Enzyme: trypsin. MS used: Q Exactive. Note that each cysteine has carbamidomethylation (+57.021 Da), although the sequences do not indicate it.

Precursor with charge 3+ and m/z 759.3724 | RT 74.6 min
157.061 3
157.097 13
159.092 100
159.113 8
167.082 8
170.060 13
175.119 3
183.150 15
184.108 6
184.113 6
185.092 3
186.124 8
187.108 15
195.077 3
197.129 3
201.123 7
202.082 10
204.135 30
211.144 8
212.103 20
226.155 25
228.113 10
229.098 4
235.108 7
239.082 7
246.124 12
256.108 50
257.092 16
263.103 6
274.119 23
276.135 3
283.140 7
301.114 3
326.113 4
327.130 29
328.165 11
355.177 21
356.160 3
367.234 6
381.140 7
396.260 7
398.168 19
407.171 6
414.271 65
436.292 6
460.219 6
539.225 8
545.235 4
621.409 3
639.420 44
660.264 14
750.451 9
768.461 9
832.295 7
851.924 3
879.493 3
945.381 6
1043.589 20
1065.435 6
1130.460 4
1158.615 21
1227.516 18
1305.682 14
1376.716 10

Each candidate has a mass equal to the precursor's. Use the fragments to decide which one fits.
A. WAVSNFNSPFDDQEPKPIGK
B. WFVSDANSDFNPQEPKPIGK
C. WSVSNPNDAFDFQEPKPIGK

The answer is WSVSNPNDAFDFQEPKPIGK, option C.

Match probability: 0.99
Identified fragments: imm(W) 159.092; y3++ 159.113; int PI-CO 183.150; int NP-CO 184.108; y2-H2O 186.124; y2-NH3 187.108; int SN 202.082; y2 204.135; int PI 211.144; int NP 212.103; int PK 226.155; int FD-CO 235.108; a2 246.124; b2-H2O 256.108; int FD 263.103; b2 274.119; int FQ 276.135; int NDA 301.114; int PND 327.130; b3-H2O 355.177; y4-H2O 396.260; int PNDA 398.168; y4 414.271; int PKPI 436.292; b4 460.219; int PNDAF 545.235; y6 639.420; int PNDAFD 660.264; y7-H2O 750.451; y7 768.461; y15++ 851.924; y8-NH3 879.493; y9 1043.589; y10 1158.615; y11 1305.682; y12 1376.716